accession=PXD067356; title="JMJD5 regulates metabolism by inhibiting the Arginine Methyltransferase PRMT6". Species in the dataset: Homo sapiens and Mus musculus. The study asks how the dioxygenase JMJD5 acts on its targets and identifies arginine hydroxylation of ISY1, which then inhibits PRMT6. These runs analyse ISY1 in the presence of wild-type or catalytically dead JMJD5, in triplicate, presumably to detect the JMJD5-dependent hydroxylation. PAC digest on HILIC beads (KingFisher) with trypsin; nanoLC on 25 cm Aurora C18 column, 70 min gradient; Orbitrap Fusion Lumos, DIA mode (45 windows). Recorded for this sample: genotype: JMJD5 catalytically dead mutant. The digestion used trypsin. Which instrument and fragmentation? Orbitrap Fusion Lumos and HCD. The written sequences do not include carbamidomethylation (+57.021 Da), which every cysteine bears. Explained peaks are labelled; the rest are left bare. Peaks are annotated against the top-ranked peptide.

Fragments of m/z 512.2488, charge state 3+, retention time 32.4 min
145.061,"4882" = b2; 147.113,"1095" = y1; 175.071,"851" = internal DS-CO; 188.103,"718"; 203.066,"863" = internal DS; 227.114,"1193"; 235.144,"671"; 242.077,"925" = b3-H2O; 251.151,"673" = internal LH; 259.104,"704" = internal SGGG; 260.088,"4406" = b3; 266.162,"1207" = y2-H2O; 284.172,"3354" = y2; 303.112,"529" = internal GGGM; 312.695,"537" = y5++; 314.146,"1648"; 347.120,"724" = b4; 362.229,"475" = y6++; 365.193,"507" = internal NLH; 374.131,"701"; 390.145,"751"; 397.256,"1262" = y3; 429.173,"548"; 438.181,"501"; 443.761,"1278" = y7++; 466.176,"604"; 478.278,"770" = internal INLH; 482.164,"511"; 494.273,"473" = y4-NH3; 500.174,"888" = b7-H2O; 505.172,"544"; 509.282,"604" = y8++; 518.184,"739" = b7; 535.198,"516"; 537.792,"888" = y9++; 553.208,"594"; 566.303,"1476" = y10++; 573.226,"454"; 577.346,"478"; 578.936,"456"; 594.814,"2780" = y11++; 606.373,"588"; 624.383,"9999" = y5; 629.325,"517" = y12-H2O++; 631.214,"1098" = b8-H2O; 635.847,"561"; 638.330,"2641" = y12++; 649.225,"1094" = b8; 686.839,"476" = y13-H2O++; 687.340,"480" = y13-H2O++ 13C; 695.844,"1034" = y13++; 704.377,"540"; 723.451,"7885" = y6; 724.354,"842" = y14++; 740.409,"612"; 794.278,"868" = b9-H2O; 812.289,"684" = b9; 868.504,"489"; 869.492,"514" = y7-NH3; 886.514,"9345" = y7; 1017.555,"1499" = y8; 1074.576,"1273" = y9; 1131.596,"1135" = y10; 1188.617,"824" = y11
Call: SGDSGGGMYVINLHK, 99%
Modified residues: none
Elemental formula: C65H103N19O22S
Error: -0.0 ppm
Explained intensity: 85%
Bonds covered: 13 of 14
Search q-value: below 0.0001
From protein: DNA-directed RNA polymerase III subunit RPC3 (POLR3C, Q9BUI4)
Location: 326-340
Protein's organism: Homo sapiens
Observed mass: 1533.725 Da
Order taken from the database: I11-N12